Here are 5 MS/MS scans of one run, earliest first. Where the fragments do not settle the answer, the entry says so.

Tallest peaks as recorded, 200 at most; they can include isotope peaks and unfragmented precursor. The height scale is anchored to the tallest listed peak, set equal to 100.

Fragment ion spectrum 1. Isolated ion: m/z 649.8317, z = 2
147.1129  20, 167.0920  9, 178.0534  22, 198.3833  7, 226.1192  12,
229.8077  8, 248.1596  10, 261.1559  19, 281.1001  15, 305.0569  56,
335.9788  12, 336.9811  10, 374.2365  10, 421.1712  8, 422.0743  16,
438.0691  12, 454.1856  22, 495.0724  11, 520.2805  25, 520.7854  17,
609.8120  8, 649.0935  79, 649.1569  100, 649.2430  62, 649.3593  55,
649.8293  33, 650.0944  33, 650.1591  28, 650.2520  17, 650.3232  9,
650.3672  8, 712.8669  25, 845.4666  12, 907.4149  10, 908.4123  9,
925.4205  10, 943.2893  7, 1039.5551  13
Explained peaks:
147.1129,y1+ +K
261.1559,y2+ +N
374.2365,y3+ +L
845.4666,y7+
1039.5551,y8+ +H(+57.02)
520.2805,y8++
454.1856,b3+ +MQH(+57.02)
925.4205,b7+
907.4149,b7-H2O+
649.8293,p++
520.7854,y8++ iso1
908.4123,b7-H2O+ iso1
Candidates, best first: {"MQH(+57.02)LEQTLNK": "75%"}

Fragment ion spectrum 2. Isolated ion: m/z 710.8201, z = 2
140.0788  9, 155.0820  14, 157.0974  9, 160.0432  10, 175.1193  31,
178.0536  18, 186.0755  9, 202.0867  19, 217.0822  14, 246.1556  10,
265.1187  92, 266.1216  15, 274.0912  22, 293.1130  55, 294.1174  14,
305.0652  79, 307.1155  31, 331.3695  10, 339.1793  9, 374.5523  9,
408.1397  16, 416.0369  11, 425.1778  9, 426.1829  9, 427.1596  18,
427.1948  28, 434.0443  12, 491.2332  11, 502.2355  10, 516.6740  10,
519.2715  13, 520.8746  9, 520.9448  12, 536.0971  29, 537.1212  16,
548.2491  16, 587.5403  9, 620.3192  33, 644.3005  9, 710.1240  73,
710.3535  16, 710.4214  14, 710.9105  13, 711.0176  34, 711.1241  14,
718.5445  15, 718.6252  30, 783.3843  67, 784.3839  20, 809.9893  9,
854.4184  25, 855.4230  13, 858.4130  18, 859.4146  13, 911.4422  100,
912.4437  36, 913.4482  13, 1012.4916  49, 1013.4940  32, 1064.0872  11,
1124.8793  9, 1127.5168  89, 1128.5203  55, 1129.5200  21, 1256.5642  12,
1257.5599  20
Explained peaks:
175.1193,y1+ +R
246.1556,y2+ +A
519.2715,y4+ +C(+57.02)I
620.3192,y5+ +T
783.3843,y6+ +Y
854.4184,y7+ +A
911.4422,y8+ +G
1012.4916,y9+ +T
1127.5168,y10+ +D
1256.5642,y11+ +E
293.1130,b2+ +YE
408.1397,b3+ +D
265.1187,a2+
217.0822,int DT
266.1216,a2+ iso1
294.1174,b2+ iso1
784.3839,y6+ iso1
855.4230,y7+ iso1
912.4437,y8+ iso1
913.4482,y8+ iso2
1013.4940,y9+ iso1
1128.5203,y10+ iso1
1129.5200,y10+ iso2
1257.5599,y11+ iso1
Candidates, best first: {"YEDTGAYTC(+57.02)IAR with an M+1 precursor": "99%"}
Mods: carbamidomethylation on C9
Chemical formula: C60H90N16O22S

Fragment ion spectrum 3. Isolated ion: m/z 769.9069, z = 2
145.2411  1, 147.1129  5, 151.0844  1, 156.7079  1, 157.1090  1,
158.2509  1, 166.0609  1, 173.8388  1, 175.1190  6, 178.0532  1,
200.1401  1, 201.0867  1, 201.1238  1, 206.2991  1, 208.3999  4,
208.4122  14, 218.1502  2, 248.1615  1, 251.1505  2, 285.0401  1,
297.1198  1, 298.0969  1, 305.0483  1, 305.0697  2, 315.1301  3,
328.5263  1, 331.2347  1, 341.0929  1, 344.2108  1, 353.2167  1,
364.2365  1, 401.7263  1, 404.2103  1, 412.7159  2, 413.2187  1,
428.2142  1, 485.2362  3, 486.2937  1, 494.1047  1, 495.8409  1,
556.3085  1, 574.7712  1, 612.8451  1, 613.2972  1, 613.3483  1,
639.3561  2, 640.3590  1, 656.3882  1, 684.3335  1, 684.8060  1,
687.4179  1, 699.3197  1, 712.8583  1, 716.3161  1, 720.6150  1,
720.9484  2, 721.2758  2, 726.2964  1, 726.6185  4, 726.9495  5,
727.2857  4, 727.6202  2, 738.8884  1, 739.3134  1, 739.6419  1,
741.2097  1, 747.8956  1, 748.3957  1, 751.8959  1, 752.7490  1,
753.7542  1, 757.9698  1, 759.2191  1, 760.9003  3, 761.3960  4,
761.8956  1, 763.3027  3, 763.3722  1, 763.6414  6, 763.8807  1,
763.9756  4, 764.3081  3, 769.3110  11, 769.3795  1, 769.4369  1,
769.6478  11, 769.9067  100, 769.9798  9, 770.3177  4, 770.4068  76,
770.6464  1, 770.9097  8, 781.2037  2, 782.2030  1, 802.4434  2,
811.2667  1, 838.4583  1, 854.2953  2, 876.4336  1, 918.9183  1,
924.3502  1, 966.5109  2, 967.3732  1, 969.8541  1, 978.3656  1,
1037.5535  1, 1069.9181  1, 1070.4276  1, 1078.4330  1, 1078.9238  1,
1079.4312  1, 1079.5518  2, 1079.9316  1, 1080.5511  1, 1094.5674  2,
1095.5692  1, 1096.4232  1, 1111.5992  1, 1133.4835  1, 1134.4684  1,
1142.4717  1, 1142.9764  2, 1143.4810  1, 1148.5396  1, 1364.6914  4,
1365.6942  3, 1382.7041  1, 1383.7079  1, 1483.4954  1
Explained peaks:
175.1190,y1+ +R
656.3882,y5+
1111.5992,y11+
556.3085,y11++
612.8451,y12++ +L
201.0867,b2+ +(+27.99)-TA
315.1301,b3+ +N
428.2142,b4+ +L
485.2362,b5+ +G
613.2972,b7+ +AG
684.3335,b8+ +A
1364.6914,b14+
157.1090,y1-H2O+
639.3561,y5-NH3+
838.4583,y7-NH3+
966.5109,y9-NH3+
1037.5535,y10-NH3+
1094.5674,y11-NH3+
297.1198,b3-H2O+
760.9003,p-H2O++
761.3960,p-NH3++
769.9067,p++
613.3483,y12++ iso1
640.3590,y5-NH3+ iso1
761.8956,p-NH3++ iso1
770.4068,p++ iso1
770.9097,p++ iso2
1095.5692,y11-NH3+ iso1
1365.6942,b14+ iso1
Candidates, best first: {"(+27.99)-TANLGAGAAQPLRDR": "75%", "T(+27.99)ANLGAGAAQPLRDR": "10%"}
Localization is not certain.

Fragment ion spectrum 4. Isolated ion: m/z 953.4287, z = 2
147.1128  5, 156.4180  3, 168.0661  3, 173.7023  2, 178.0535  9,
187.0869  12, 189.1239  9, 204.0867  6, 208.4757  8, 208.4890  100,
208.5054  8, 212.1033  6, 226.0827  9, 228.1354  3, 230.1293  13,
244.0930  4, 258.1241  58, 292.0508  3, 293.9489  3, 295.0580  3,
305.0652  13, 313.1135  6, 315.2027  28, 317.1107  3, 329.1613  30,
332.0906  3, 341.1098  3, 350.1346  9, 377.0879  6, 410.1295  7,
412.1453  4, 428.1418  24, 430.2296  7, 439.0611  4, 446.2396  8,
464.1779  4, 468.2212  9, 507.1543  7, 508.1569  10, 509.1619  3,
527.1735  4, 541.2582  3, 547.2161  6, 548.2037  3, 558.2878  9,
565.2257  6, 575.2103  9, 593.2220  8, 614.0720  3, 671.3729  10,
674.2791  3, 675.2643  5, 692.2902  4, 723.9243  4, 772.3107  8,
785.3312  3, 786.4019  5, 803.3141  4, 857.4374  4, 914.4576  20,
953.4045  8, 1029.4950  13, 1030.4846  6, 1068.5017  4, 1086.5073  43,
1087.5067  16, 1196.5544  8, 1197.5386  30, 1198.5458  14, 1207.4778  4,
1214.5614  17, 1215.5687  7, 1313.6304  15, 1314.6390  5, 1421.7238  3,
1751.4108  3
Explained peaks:
147.1128,y1+ +K
315.2027,y3+ +PA
430.2296,y4+ +D
558.2878,y5+ +Q
671.3729,y6+ +L
786.4019,y7+ +D
857.4374,y8+ +A
914.4576,y9+ +G
1029.4950,y10+ +N(+0.98)
1086.5073,y11+ +G
1214.5614,y12+ +Q
1313.6304,y13+ +V
244.0930,b2+ +EN
593.2220,b5+ +SDF
692.2902,b6+ +V
541.2582,y5-NH3+
1068.5017,y11-H2O+
1196.5544,y12-H2O+
1197.5386,y12-NH3+
226.0827,b2-H2O+
313.1135,b3-H2O+
428.1418,b4-H2O+
575.2103,b5-H2O+
674.2791,b6-H2O+
675.2643,b6-NH3+
803.3141,b7-NH3+
565.2257,a5+
228.1354,int VQ
317.1107,int NSD
350.1346,int SDF
464.1779,int NSDF
1087.5067,y11+ iso1
1198.5458,y12-NH3+ iso1
1215.5687,y12+ iso1
1314.6390,y13+ iso1
Candidates, best first: {"ENSDFVQGN(+0.98)GADLQDPAK": "99%"}
Mods: deamidation on N9
Chemical formula: C79H120N22O33

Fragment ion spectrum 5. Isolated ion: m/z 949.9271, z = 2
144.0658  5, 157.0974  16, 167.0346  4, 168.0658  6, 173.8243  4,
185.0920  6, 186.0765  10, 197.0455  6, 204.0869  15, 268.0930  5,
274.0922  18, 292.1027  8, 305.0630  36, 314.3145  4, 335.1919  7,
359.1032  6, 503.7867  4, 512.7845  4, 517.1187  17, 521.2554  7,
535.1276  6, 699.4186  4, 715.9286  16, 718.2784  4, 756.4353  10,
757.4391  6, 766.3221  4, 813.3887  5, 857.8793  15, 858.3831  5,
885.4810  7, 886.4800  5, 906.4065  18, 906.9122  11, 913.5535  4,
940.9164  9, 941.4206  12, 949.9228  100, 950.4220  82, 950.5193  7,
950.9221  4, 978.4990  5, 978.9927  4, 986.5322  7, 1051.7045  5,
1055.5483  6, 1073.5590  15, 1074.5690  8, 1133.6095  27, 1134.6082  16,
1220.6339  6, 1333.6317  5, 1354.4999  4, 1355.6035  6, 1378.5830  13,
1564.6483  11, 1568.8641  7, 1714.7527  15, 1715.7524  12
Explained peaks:
335.1919,y3+ +STK
521.2554,y5+ +AD
1355.6035,y12+
1714.7527,y15+ +PFD
857.8793,y15++
906.4065,y16++ +P
185.0920,b2+ +SP
1378.5830,b12+
1564.6483,b14+ +AD
157.0974,a2+
940.9164,p-H2O++
949.9228,p++
858.3831,y15++ iso1
906.9122,y16++ iso1
941.4206,p-H2O++ iso1
950.4220,p++ iso1
950.9221,p++ iso2
1715.7524,y15+ iso1
Candidates, best first: {"SPPFDNQLNVEDADSTK with a sodium ion in place of a proton (+21.982 Da) (unlocalised)": "40%"}

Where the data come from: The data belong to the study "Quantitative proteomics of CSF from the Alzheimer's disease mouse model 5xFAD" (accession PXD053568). Sample origin: Mus musculus. 5 µL CSF digested with LysC/trypsin in ammonium bicarbonate with deoxycholate, reduced and alkylated, STAGE-tip C18 desalting; EASY-nLC 1000, 120 min gradient, Q Exactive HF, DDA and DIA; label-free quantification. Sample details: material: cerebrospinal fluid. The protease here was trypsin. Instrument used: Q Exactive HF. Fragmentation used: HCD.